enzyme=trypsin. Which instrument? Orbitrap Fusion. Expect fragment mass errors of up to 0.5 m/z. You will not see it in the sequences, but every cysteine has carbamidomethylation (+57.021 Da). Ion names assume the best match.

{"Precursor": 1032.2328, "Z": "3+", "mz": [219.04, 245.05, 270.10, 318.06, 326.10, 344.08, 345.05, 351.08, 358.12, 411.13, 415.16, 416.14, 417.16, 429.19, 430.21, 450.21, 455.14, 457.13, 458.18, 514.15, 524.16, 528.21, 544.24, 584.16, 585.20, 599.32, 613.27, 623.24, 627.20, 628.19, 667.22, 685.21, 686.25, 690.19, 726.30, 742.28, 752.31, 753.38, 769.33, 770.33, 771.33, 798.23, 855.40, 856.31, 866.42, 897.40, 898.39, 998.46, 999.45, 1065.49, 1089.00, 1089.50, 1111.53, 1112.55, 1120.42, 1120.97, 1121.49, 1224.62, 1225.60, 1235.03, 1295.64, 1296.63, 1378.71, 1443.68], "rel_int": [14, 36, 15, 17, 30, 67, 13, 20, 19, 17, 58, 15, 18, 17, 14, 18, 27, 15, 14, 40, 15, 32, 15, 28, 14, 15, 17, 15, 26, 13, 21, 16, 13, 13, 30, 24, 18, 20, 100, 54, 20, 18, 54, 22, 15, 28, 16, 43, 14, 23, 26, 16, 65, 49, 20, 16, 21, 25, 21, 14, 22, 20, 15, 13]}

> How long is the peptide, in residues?
28 amino acid residues.

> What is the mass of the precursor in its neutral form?
The value is 3093.677 Da, the product of (m/z − 1.00728) and 3.

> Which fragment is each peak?
430.21  y4
544.24  y5 +N
769.33  y7 +PQ
897.40  y8 +K
998.46  y9 +T
1111.53  y10 +L
1224.62  y11 +I
1295.64  y12 +A
1120.42  y20^2+
1235.03  y22^2+ +VE
358.12  b3 +IPM[Oxidation]
457.13  b4 +V
528.21  b5 +A
627.20  b6 +V
726.30  b7 +V
855.40  b8 +E
1065.49  b10 +PL
752.31  y7-NH3
628.19  b6 isotope
856.31  b8 isotope
898.39  y8 isotope
999.45  y9 isotope
1112.55  y10 isotope
1225.60  y11 isotope
1296.63  y12 isotope

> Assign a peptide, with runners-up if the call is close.
IPM[Oxidation]VAVVEPLDEETLM[Oxidation]AILTKPQNALVK
ID confidence: 0.99
Alternative assignments: none close

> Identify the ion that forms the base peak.
The ion observed at m/z 769.33 is y7. It represents the last 7 residues (PQNALVK), charge 1+.

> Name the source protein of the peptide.
ATP-dependent Clp protease ATP-binding subunit ClpX (clpX, Q118P6), residues 333 to 360.